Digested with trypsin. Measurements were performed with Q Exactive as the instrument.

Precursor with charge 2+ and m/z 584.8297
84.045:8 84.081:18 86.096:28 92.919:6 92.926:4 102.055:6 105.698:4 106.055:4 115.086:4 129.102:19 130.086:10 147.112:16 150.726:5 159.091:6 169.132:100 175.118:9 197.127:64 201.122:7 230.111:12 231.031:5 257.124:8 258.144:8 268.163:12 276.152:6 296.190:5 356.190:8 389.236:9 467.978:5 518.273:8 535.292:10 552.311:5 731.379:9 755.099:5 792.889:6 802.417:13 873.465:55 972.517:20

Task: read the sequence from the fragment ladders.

Given a precursor m/z of 584.8297 and a charge of 2+, the neutral mass equals 1167.645 Da.

Reading the y ions from the C-terminus, with water plus a proton (19.018) as the start:
y1 147.112: +128.094 = K
y2 276.152: +129.040 = E
y3 389.236: +113.084 = L/I
y4 518.273: +129.037 = E
y6 731.379: +213.106 = a gap, perhaps G + R, or N + V
y7 802.417: +71.038 = A
y8 873.465: +71.048 = A
y9 972.517: +99.052 = V
Going from the last y ion to the whole peptide (MH+): 196.14 = a gap, perhaps P + V

b fragments, read from the N-terminus, starting with one proton (1.007):
b2 197.127: +196.120 = a gap, perhaps P + V
b3 296.190: +99.063 = V
b? 552.311: +256.121 = maybe Q + Q

The complement of y 731.379 lies 114.03 from b 552.311: N
The complement of y 518.273 lies 99.08 from b 552.311: V

The steps fix <gap 196.120>VAANVELEK, where a mass stands for residues that they leave open. Each L may be isoleucine.

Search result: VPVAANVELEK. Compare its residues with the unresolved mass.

196.120 Da is VP, whose residues add up to 196.121.
Peptide mass: 1167.650 Da (calculated).

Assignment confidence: 99%
Labelled peaks: 147.112: y(1), 276.152: y(2), 389.236: y(3), 518.273: y(4), 731.379: y(6), 802.417: y(7), 873.465: y(8), 972.517: y(9), 535.292: y(10)^2, 197.127: b(2), 296.190: b(3), 552.311: b(6), 129.102: y(1)-H2O, 130.086: y(1)-NH3, 258.144: y(2)-H2O, 169.132: a(2), 268.163: PVA internal, 356.190: VAAN internal, 84.045: imm. E-H2O, 84.081: imm. K-NH3, 86.096: imm. L/I, 102.055: imm. E